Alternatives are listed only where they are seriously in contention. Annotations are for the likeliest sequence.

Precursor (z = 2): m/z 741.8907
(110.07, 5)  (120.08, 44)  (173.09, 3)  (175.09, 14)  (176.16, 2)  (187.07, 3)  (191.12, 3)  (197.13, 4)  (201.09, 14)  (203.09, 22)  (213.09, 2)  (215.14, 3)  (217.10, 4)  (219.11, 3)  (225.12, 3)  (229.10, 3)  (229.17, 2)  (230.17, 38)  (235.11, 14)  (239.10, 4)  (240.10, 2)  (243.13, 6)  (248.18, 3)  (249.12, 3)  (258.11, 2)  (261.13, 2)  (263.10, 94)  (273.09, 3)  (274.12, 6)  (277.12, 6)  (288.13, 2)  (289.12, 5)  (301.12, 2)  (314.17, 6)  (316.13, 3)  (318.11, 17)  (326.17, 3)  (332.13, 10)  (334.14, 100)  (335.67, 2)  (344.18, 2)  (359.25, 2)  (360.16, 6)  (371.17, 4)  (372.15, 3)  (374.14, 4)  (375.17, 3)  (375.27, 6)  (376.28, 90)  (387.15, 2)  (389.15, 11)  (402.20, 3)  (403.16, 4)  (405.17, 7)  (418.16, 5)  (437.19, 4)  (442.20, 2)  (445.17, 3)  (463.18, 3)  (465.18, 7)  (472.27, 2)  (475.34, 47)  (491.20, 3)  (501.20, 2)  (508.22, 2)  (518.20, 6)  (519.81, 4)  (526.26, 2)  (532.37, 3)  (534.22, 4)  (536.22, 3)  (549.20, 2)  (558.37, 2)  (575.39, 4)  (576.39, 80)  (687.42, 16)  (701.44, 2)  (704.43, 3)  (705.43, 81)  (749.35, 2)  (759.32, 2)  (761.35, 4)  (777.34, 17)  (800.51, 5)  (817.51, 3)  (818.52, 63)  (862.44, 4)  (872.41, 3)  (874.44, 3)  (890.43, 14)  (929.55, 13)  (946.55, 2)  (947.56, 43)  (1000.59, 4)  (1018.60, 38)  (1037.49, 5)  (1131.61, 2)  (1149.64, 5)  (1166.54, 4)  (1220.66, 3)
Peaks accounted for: 120.08: Imm-F, 173.09: int. AE-CO, 175.09: int. AM-CO, 187.07: int. DA, 201.09: int. AE, 203.09: int. AM, 215.14: int. EL-CO, 225.12: int. EL-H2O, 230.17: tag ion, 235.11: a2+, 243.13: int. EL, 263.10: b2+, 274.12: int. AMA, 314.17: int. AEL, 316.13: b3-H2O+, 318.11: int. DAM, 326.17: int. LET-H2O, 332.13: int. MAE, 334.14: b3+, 344.18: int. LET, 359.25: y1-NH3+, 376.28: y1+, 389.15: int. DAMA, 403.16: int. AMAE, 465.18: b4+, 475.34: y2+, 508.22: a5+, 536.22: b5+, 576.39: y3+, 687.42: y4-H2O+, 705.43: y4+, 800.51: y5-H2O+, 818.52: y5+, 929.55: y6-H2O+, 947.56: y6+, 1000.59: y7-H2O+, 1018.60: y7+, 1149.64: y8+
Top candidate: FDAMAELETVK[+229.1629] 99%
Modifications: a TMT 6/10/11-plex tag on K11
Bonds covered: 9 of 10
Protein's organism: Homo sapiens
Precursor neutral mass: 1481.767 Da
Order taken from the database: F1-D2

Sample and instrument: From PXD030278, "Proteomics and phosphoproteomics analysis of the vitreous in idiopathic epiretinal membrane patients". Source organism: Homo sapiens. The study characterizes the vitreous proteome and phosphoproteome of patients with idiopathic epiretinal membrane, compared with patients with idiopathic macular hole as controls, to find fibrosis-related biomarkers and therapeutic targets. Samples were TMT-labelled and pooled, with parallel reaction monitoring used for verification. The sample: material: vitreous humor. Proteins were proteolysed with trypsin. Spectra were acquired by HCD fragmentation; the instrument was Orbitrap Exploris 480.